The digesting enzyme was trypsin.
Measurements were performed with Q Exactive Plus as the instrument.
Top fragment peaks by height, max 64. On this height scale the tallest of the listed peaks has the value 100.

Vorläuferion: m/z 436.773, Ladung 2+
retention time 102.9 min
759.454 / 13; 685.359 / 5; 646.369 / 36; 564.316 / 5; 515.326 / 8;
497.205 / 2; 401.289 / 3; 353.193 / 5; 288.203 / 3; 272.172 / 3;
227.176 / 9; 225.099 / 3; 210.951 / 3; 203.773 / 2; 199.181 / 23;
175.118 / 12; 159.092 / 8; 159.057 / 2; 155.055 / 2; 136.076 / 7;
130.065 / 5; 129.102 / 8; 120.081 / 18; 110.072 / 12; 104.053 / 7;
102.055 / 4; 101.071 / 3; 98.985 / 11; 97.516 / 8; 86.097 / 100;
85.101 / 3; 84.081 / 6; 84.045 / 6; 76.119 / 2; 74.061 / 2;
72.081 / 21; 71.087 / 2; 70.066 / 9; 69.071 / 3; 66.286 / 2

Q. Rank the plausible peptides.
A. ILMNLLR
Reliability: 0.99

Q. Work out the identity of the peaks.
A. 86.097 -> imm L/I, 646.369 -> y5, 199.181 -> a2, 759.454 -> y6, 175.118 -> y1, 227.176 -> b2, 515.326 -> y4, 104.053 -> imm M, 288.203 -> y2, 401.289 -> y3

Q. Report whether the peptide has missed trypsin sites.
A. No site was missed.

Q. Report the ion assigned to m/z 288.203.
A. At m/z 288.203: y2, corresponding to the last 2 residues (LR), charge 1+.

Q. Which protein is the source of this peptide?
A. Putative MO25-like protein At4g17270 (At4g17270, Q9M0M4), residues 263 to 269 (not unique: other genes encoding it, 5).